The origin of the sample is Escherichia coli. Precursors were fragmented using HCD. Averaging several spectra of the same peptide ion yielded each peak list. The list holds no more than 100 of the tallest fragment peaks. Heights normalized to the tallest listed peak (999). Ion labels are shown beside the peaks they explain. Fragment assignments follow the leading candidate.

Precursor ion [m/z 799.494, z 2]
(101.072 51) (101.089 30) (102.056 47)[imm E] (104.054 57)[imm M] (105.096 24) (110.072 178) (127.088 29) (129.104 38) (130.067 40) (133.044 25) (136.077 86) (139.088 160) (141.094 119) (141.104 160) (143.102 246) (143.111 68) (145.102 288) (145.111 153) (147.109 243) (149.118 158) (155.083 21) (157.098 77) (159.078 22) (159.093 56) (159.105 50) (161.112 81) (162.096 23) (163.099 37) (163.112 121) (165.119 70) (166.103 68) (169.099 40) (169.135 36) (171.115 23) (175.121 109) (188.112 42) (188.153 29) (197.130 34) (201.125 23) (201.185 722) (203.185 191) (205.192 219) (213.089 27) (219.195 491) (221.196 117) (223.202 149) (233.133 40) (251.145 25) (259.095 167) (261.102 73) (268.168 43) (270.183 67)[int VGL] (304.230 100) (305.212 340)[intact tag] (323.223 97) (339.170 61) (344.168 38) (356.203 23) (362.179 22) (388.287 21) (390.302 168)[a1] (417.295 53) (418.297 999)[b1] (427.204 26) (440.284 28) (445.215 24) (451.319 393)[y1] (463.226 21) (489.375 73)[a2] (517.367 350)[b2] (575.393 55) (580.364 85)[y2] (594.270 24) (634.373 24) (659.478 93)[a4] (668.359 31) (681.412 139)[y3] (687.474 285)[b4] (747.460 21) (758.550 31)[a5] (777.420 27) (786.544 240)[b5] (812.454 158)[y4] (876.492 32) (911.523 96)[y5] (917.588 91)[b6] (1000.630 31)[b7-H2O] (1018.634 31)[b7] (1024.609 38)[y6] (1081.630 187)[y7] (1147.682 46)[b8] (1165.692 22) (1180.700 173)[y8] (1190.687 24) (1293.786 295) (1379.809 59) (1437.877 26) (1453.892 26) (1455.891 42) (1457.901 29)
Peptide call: (itraq8)-LVGLVMTEK(itraq8) [0.99]
PTMs: an iTRAQ 8-plex tag on the N-terminus and an iTRAQ 8-plex tag on K9; Molecular formula: C58[13C]14H128N16[15N]2O19S; Calculated mass: 1596.9734 Da; Share of listed intensity explained: 39%; Protein match: Aminomethyltransferase (gcvT, P27248); Protein positions: 281-289; Residues whose order the peaks leave open: none